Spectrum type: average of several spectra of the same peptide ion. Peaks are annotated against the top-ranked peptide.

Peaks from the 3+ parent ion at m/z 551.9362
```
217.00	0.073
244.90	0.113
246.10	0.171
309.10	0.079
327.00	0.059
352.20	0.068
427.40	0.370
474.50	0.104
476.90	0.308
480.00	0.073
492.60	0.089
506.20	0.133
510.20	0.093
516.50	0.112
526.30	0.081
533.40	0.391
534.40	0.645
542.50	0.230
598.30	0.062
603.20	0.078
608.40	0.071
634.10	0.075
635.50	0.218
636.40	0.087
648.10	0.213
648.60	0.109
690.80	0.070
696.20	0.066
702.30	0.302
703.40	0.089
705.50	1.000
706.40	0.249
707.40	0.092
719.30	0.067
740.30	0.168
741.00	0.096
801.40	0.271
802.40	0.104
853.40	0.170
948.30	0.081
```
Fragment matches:
217.00: a2
244.90: b2
246.10: y2
427.40: y7^2+
476.90: y8^2+
506.20: y4
510.20: b9^2+
526.30: y9^2+
603.20: b5
635.50: y5
636.40: y5 isotope
648.10: y11-H2O^2+ or b11^2+
702.30: b6
703.40: b6 isotope
705.50: y12^2+
740.30: b13^2+
801.40: b7
802.40: b7 isotope
853.40: y7
948.30: b8
Candidate: DEPNFVVFAEM[Oxidation]LAR (confidence 0.99)
Modified residues: oxidation on M11
Molecular formula: C74H112N18O23S
Theoretical neutral mass: 1652.7868 Da
Intensity explained: 60%
Bonds covered: 9 of 13
Residues the ladder does not order: D1-E2, P3-F5, M11-L12

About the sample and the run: Sample species: Schizosaccharomyces pombe. Dissociation method: CID. Expect fragment mass errors of up to 0.5 m/z.